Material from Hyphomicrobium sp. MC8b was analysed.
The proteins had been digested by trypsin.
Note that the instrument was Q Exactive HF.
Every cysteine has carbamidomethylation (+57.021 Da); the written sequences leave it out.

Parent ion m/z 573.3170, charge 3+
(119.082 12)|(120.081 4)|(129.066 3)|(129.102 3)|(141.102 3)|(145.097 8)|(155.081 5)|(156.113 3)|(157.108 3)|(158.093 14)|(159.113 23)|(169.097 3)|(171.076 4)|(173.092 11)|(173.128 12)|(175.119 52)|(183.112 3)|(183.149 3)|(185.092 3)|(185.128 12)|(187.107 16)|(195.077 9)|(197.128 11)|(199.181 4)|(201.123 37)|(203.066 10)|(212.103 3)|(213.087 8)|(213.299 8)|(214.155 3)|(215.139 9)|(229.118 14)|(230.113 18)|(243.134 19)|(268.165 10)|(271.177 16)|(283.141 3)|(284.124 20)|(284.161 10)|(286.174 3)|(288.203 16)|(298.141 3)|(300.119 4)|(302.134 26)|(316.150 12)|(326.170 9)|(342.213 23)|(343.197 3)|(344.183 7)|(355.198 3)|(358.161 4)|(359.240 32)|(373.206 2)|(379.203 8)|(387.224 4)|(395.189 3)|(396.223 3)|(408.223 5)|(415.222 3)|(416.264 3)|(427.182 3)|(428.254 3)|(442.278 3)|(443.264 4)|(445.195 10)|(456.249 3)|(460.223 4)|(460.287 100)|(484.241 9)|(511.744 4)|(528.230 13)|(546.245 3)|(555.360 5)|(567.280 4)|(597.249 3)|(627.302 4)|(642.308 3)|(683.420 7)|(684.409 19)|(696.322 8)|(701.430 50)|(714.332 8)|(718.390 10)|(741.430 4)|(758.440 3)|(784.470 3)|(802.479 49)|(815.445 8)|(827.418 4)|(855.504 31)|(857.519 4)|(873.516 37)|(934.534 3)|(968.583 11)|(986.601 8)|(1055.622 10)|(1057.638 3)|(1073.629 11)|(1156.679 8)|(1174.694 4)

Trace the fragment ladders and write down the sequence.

From precursor m/z 573.3170 and charge 3+, the neutral mass comes to 1716.929 Da.

y series, read from the C-terminus, beginning at water plus a proton (19.018):
y1 175.119: +156.101 = R
y2 288.203: +113.084 = L/I
y3 359.240: +71.037 = A
y4 460.287: +101.047 = T
y6 701.430: +241.143 = a gap that may be L/I + Q (this step gives no order)
y7 802.479: +101.049 = T
y8 873.516: +71.037 = A
y9 986.601: +113.085 = L/I
y10 1073.629: +87.028 = S
Delta (MH+ - last y): 644.31 = an unread stretch

b series | from N-terminus | start H+ (1.007):
b2 187.107: +186.100 = a gap that may be S + V (this step gives no order)
b3 302.134: +115.027 = D
b4 415.222: +113.088 = L/I

Given the precursor mass, the b ion at 415.222 and the y ion at 1073.629 break bonds that are 230.09 apart: a gap that may be E + T, or M + V (this step gives no order)

These singly charged ions give only part of the sequence: [186.100 Da]DL[230.09 Da]SLAT[241.143 Da]TALR. Any L could be I.

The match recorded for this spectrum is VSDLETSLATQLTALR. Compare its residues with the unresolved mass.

The gap of 186.100 is VS, calculated 186.100.
The gap of 230.09 is ET, calculated 230.090.
The gap of 241.143 is QL, calculated 241.143.
Its calculated mass is 1716.926 Da, and the precursor gives 1716.929.

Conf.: 99%
Fragment matches:
175.119  y1
288.203  y2
359.240  y3
460.287  y4
701.430  y6
802.479  y7
873.516  y8
986.601  y9
1073.629  y10
187.107  b2
302.134  b3
415.222  b4
157.108  y1-H2O
158.093  y1-NH3
271.177  y2-NH3
342.213  y3-NH3
442.278  y4-H2O
443.264  y4-NH3
555.360  y5-H2O
683.420  y6-H2O
684.409  y6-NH3
784.470  y7-H2O
855.504  y8-H2O
428.254  y8-H2O++
968.583  y9-H2O
1055.622  y10-H2O
169.097  b2-H2O
284.124  b3-H2O
627.302  b6-H2O
714.332  b7-H2O
827.418  b8-H2O
159.113  a2
387.224  a4
145.097  int. AT-CO
155.081  int. AT-H2O
173.092  int. AT
173.128  int. SL-CO
183.112  int. SL-H2O
185.128  int. LA
197.128  int. LT-H2O
201.123  int. SL
203.066  int. SD
212.103  int. TQ-H2O
215.139  int. LT
229.118  int. DL
230.113  int. TQ
243.134  int. LE
268.165  int. LAT-H2O
286.174  int. LAT
298.141  int. SDL-H2O
316.150  int. SDL
326.170  int. LET-H2O
343.197  int. TQL
344.183  int. LET
358.161  int. DLE
373.206  int. TSLA
445.195  int. SDLE